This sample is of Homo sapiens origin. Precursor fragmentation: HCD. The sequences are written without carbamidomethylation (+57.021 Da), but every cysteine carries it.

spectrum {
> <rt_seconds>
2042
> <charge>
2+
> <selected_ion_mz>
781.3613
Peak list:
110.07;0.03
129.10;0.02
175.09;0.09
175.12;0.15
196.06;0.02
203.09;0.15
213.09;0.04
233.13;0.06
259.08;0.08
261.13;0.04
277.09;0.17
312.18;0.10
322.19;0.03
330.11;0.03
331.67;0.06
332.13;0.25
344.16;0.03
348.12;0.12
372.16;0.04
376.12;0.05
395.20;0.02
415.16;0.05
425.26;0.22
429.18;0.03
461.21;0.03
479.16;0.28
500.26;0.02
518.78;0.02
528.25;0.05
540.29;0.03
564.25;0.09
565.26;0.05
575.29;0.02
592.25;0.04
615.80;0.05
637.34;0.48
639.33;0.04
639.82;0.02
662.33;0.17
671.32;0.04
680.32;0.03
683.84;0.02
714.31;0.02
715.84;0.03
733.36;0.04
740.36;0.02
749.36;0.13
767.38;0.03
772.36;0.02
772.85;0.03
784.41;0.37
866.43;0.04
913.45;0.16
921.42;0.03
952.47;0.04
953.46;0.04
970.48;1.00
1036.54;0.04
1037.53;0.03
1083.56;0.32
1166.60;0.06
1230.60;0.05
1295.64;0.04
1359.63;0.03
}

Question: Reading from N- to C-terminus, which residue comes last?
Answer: R, that is, arginine.

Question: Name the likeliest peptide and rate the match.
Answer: MAEM[+15.9949]IGEFPDLHR, secure, 99%

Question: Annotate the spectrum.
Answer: 175.12: y1, 312.18: y2, 425.26: y3, 540.29: y4, 637.34: y5, 784.41: y6, 913.45: y7, 970.48: y8, 1083.56: y9, 1230.60: y10, 615.80: y10^2, 1359.63: y11, 680.32: y11^2, 715.84: y12^2, 203.09: b2, 332.13: b3, 479.16: b4, 592.25: b5, 767.38: y6-NH3, 952.47: y8-H2O, 1166.60: y10-CH4SO, 1295.64: y11-CH4SO, 671.32: y11-H2O^2, 683.84: y12-CH4SO^2, 415.16: b4-CH4SO, 528.25: b5-CH4SO, 714.31: b7-CH4SO, 175.09: a2, 564.25: a5, 749.36: p-CH4SO^2, 772.36: p-H2O^2, 772.85: p-NH3^2, 213.09: int. PD, 233.13: int. M[+15.9949]I-CO, 259.08: int. EM[+15.9949]-H2O, 261.13: int. M[+15.9949]I, 277.09: int. EM[+15.9949], 330.11: int. AEM[+15.9949]-H2O, 348.12: int. AEM[+15.9949], 461.21: int. AEM[+15.9949]I, 110.07: imm. H

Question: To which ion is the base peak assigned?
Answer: m/z 970.48 = y8; the last 8 residues (GEFPDLHR), charge 1+.

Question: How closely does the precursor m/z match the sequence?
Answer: By calculation the m/z is 781.3605, which means an error of +1.0 ppm.

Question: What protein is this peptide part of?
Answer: TraB domain-containing protein (TRABD, Q9H4I3), residues 241 to 253.